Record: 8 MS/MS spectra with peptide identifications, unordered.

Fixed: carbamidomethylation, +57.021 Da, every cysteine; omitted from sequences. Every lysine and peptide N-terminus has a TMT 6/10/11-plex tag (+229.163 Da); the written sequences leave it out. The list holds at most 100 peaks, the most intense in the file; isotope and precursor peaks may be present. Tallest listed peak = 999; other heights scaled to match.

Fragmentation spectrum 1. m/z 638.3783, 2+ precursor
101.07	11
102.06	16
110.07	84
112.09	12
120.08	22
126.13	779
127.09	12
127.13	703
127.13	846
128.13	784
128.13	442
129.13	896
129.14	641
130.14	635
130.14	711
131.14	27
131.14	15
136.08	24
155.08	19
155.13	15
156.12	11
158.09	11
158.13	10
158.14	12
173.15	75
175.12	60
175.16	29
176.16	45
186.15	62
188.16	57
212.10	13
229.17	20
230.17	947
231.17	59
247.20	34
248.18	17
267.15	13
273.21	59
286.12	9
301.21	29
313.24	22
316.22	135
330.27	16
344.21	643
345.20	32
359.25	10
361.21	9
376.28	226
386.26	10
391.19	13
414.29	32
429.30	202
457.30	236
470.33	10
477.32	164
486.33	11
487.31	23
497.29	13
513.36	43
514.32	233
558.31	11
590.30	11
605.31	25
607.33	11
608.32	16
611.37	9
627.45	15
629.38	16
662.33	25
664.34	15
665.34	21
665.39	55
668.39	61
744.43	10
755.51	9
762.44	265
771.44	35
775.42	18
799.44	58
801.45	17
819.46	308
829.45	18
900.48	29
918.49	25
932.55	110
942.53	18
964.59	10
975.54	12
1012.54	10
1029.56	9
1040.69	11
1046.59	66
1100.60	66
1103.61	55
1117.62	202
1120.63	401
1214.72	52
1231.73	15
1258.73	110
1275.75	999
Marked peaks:
376.28,y1
477.32,y2
665.39,y4
762.44,y5
819.46,y6
932.55,y7
344.21,b1
457.30,b2
514.32,b3
611.37,b4
668.39,b5
799.44,b6
900.48,b7
359.25,y1-NH3
744.43,y5-H2O
801.45,y6-H2O
497.29,b3-NH3
316.22,a1
429.30,a2
486.33,a3
771.44,a6
629.38,prec-H2O 2+
1275.75,prec
127.09,internal-GP-CO
155.08,internal-GP
212.10,internal-GPG
286.12,internal-PGM
230.17,cleaved tag
126.13,reporter
127.13,reporter
127.13,reporter
128.13,reporter
128.13,reporter
129.13,reporter
129.14,reporter
130.14,reporter
130.14,reporter
131.14,reporter
131.14,reporter
231.17,cleaved tag 13C
Candidate peptides:
1. NLGPGMTK	99%
Matched intensity: 84%
Species: Homo sapiens
Residues whose order the peaks leave open: none

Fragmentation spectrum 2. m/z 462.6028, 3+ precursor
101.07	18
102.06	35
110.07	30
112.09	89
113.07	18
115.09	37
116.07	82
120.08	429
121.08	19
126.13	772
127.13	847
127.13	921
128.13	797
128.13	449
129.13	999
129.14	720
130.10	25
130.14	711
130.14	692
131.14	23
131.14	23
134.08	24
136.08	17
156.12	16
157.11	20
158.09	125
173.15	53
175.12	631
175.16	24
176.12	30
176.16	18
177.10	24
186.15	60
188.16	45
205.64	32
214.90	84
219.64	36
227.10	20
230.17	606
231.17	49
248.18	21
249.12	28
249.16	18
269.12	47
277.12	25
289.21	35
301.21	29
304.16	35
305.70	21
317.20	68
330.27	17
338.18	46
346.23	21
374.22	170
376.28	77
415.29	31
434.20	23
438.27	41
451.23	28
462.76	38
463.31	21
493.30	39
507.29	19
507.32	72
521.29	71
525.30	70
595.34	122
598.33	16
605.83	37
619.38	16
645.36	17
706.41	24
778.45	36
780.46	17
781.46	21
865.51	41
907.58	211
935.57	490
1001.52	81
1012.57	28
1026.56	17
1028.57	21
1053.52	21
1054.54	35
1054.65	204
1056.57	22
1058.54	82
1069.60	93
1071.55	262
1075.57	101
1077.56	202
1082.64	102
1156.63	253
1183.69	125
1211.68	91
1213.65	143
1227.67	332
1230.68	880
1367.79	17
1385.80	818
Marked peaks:
175.12,y1
304.16,y2
451.23,y3
865.51,y5
1012.57,y6
1069.60,y7
317.20,b1
374.22,b2
521.29,b3
935.57,b5
1082.64,b6
1211.68,b7
157.11,y1-H2O
158.09,y1-NH3
434.20,y3-NH3
289.21,a1
346.23,a2
493.30,a3
907.58,a5
1054.65,a6
1183.69,a7
1385.80,prec
619.38,internal-GFGK
102.06,Imm-E
112.09,Imm-R-NH3
120.08,Imm-F
230.17,cleaved tag
126.13,reporter
127.13,reporter
127.13,reporter
128.13,reporter
128.13,reporter
129.13,reporter
129.14,reporter
130.14,reporter
130.14,reporter
131.14,reporter
131.14,reporter
121.08,Imm-F 13C
176.12,y1 13C
231.17,cleaved tag 13C
Candidate peptides:
1. SGFGKFER	99%
Matched intensity: 74%
Species: Homo sapiens
Residues whose order the peaks leave open: G4-K5

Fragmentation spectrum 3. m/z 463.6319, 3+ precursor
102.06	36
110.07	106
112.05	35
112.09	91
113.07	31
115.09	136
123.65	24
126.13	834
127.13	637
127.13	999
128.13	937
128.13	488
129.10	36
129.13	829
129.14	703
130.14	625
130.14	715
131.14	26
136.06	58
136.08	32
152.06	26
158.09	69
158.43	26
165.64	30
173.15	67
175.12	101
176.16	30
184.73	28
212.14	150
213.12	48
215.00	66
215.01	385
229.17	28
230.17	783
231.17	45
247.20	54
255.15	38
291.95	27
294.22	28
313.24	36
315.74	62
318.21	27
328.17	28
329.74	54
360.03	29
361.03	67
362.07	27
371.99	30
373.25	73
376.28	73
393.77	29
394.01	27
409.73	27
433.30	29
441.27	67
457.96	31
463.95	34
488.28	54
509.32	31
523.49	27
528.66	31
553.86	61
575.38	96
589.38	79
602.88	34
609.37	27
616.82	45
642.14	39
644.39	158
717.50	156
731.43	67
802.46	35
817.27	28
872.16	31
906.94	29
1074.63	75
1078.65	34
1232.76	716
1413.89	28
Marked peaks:
376.28,y1
433.30,y2
644.39,y4
731.43,y5
802.46,y6
294.22,b1 2+
329.74,b2 2+
373.25,b3 2+
717.50,a3
457.96,prec-NH3 3+
230.17,cleaved tag
126.13,reporter
127.13,reporter
127.13,reporter
128.13,reporter
128.13,reporter
129.13,reporter
129.14,reporter
130.14,reporter
130.14,reporter
131.14,reporter
231.17,cleaved tag 13C
Candidate peptides:
1. KASPNGK	90%
Matched intensity: 69%
Species: Homo sapiens
Residues whose order the peaks leave open: P4-N5

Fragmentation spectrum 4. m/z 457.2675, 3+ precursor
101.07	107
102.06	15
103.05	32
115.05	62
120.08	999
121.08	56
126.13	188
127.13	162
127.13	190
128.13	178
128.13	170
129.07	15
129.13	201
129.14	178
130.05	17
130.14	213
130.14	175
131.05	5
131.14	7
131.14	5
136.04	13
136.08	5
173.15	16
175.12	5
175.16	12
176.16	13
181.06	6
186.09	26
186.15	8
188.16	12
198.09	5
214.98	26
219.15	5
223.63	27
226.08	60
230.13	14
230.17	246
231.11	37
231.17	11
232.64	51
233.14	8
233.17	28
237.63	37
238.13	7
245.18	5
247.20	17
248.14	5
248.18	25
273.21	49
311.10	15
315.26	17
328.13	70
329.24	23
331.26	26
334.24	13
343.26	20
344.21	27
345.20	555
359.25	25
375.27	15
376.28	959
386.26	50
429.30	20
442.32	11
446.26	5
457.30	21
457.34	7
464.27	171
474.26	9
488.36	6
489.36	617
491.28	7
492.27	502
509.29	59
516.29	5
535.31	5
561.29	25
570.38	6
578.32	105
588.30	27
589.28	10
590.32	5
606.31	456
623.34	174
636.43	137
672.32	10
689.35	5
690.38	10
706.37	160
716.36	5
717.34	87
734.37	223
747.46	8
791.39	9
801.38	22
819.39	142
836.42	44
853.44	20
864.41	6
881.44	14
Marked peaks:
376.28,y1
489.36,y2
245.18,y2 2+
636.43,y3
345.20,b1
492.27,b2
606.31,b3
734.37,b4
881.44,b5
359.25,y1-NH3
747.46,y4-NH3
474.26,b2-H2O
588.30,b3-H2O
589.28,b3-NH3
716.36,b4-H2O
717.34,b4-NH3
864.41,b5-NH3
464.27,a2
578.32,a3
706.37,a4
853.44,a5
101.07,Imm-Q
120.08,Imm-F
230.17,cleaved tag
126.13,reporter
127.13,reporter
127.13,reporter
128.13,reporter
128.13,reporter
129.13,reporter
129.14,reporter
130.14,reporter
130.14,reporter
131.14,reporter
131.14,reporter
121.08,Imm-F 13C
231.17,cleaved tag 13C
Candidate peptides:
1. DFNQFIK	99%
Matched intensity: 82%
Residues whose order the peaks leave open: none

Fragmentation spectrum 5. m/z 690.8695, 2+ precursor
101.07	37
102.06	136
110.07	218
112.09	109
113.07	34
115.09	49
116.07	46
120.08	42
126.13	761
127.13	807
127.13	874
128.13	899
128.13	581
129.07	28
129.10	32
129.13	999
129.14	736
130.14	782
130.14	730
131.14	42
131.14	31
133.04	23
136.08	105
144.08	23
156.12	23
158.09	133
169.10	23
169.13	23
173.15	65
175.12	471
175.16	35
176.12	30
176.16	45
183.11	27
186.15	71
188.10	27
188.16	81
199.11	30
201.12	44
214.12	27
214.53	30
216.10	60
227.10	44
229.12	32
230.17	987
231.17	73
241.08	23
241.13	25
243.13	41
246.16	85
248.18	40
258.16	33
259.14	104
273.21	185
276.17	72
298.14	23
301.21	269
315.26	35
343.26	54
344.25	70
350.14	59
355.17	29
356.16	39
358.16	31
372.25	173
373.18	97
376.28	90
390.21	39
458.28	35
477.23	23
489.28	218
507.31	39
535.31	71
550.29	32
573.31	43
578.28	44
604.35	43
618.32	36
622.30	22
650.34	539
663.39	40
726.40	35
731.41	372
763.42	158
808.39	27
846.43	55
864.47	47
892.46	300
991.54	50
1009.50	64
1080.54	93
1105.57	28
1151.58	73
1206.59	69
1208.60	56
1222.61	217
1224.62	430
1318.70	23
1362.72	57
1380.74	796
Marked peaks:
175.12,y1
276.17,y2
390.21,y3
489.28,y4
618.32,y5
731.41,y6
846.43,y7
1009.50,y8
1080.54,y9
301.21,b1
372.25,b2
535.31,b3
650.34,b4
763.42,b5
892.46,b6
991.54,b7
1105.57,b8
158.09,y1-NH3
258.16,y2-H2O
259.14,y2-NH3
373.18,y3-NH3
273.21,a1
344.25,a2
507.31,a3
864.47,a6
1380.74,prec
188.10,internal-NT-CO
201.12,internal-DI-CO
214.12,internal-VN
216.10,internal-NT
229.12,internal-DI
243.13,internal-IE
350.14,internal-AYD
358.16,internal-DIE
102.06,Imm-E
112.09,Imm-R-NH3
136.08,Imm-Y
230.17,cleaved tag
126.13,reporter
127.13,reporter
127.13,reporter
128.13,reporter
128.13,reporter
129.13,reporter
129.14,reporter
130.14,reporter
130.14,reporter
131.14,reporter
131.14,reporter
176.12,y1 13C
231.17,cleaved tag 13C
Candidate peptides:
1. AAYDIEVNTR	99%
Matched intensity: 83%
Species: Homo sapiens
Residues whose order the peaks leave open: none

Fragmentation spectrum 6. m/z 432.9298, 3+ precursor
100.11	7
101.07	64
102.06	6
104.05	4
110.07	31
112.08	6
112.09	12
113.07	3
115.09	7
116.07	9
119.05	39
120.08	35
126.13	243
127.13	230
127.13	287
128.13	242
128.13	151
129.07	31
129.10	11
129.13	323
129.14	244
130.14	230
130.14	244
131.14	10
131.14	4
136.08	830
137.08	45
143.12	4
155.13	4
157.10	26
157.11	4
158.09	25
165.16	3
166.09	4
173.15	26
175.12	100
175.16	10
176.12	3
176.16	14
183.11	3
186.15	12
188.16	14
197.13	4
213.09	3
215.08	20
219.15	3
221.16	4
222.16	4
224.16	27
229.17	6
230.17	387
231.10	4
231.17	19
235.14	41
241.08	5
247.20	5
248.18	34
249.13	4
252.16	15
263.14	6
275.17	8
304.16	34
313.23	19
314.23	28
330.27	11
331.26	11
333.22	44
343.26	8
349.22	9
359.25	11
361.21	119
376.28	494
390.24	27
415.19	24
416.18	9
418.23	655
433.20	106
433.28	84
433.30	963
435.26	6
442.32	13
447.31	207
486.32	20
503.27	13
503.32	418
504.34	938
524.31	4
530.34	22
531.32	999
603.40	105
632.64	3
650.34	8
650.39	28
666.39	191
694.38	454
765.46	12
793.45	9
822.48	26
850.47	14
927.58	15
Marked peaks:
376.28,y1
447.31,y2
224.16,y2 2+
504.34,y3
603.40,y4
361.21,b1
418.23,b2
531.32,b3
694.38,b4
793.45,b5
850.47,b6
359.25,y1-NH3
486.32,y3-H2O
333.22,a1
390.24,a2
503.32,a3
666.39,a4
765.46,a5
822.48,a6
101.07,internal-GA-CO
129.07,internal-GA
129.10,internal-VG-CO
157.10,internal-VG
235.14,internal-YV-CO
263.14,internal-YV
104.05,Imm-M
136.08,Imm-Y
230.17,cleaved tag
126.13,reporter
127.13,reporter
127.13,reporter
128.13,reporter
128.13,reporter
129.13,reporter
129.14,reporter
130.14,reporter
130.14,reporter
131.14,reporter
131.14,reporter
137.08,Imm-Y 13C
231.17,cleaved tag 13C
Candidate peptides:
1. MGIYVGAK	99%
Matched intensity: 81%
Residues whose order the peaks leave open: none

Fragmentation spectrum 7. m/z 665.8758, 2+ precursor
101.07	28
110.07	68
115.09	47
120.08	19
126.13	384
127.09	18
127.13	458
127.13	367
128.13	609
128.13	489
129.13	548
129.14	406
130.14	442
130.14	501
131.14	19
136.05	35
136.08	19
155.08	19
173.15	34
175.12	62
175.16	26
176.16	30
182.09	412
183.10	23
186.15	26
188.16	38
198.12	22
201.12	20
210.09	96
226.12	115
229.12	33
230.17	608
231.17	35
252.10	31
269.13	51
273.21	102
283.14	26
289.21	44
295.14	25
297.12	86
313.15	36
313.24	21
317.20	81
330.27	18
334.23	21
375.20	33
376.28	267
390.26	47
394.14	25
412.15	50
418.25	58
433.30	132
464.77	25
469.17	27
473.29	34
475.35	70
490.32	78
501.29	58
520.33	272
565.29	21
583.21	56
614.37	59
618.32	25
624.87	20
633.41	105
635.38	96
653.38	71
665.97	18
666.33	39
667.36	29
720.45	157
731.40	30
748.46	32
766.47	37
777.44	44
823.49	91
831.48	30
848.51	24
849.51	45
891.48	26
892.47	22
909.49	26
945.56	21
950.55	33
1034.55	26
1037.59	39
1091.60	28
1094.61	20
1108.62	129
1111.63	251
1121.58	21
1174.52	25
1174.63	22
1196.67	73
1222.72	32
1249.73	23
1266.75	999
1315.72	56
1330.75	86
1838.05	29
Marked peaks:
376.28,y1
490.32,y2
653.38,y3
766.47,y4
317.20,b1
418.25,b2
565.29,b3
473.29,y2-NH3
635.38,y3-H2O
748.46,y4-H2O
849.51,y5-CH4SO
950.55,y6-CH4SO
501.29,b3-CH4SO
614.37,b4-CH4SO
777.44,b5-CH4SO
891.48,b6-CH4SO
289.21,a1
390.26,a2
1330.75,prec
136.08,Imm-Y
230.17,cleaved tag
126.13,reporter
127.13,reporter
127.13,reporter
128.13,reporter
128.13,reporter
129.13,reporter
129.14,reporter
130.14,reporter
130.14,reporter
131.14,reporter
231.17,cleaved tag 13C
Candidate peptides:
1. STM[Oxidation]LYNK	90%
Matched intensity: 57%
Species: Homo sapiens
Residues whose order the peaks leave open: none

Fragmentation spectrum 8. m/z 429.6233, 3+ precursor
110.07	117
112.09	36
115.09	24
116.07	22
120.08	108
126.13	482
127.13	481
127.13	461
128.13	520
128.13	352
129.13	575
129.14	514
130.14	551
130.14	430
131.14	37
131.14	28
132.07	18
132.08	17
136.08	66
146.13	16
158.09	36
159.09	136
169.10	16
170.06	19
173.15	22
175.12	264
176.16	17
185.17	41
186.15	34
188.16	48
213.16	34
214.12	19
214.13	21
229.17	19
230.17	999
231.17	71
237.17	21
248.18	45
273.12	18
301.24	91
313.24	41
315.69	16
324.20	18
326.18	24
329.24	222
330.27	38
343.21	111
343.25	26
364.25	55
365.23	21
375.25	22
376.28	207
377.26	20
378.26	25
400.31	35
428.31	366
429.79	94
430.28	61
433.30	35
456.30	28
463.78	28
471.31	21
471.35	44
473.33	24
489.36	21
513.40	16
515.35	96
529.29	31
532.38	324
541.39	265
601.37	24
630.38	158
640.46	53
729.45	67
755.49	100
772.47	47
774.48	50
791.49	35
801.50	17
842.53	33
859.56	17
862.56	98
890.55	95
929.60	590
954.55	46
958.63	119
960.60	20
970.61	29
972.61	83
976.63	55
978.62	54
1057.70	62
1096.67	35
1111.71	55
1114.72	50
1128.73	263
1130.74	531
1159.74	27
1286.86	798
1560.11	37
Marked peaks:
376.28,y1
532.38,y2
324.20,y3 2+
859.56,y5
958.63,y6
329.24,b1
541.39,b3
640.46,b4
755.49,b5
456.30,b6 2+
515.35,y2-NH3
630.38,y3-NH3
315.69,y3-NH3 2+
729.45,y4-NH3
365.23,y4-NH3 2+
842.53,y5-NH3
301.24,a1
400.31,a2
513.40,a3
1286.86,prec
112.09,Imm-R-NH3
230.17,cleaved tag
126.13,reporter
127.13,reporter
127.13,reporter
128.13,reporter
128.13,reporter
129.13,reporter
129.14,reporter
130.14,reporter
130.14,reporter
131.14,reporter
131.14,reporter
231.17,cleaved tag 13C
Candidate peptides:
1. VVLVDRK	99%
Matched intensity: 64%
Species: Homo sapiens
Residues whose order the peaks leave open: none

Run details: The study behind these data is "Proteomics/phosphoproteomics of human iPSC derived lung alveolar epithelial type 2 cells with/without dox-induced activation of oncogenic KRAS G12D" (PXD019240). The specimen is from Homo sapiens. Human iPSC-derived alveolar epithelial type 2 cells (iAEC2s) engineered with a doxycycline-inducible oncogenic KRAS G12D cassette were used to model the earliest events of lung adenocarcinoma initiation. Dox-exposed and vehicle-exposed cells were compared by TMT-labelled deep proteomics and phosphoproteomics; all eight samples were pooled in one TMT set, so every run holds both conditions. Proteins were proteolysed with trypsin. Run on Q Exactive HF-X. Multiply charged fragments may be listed at their singly charged m/z, since the data were charge-deconvoluted.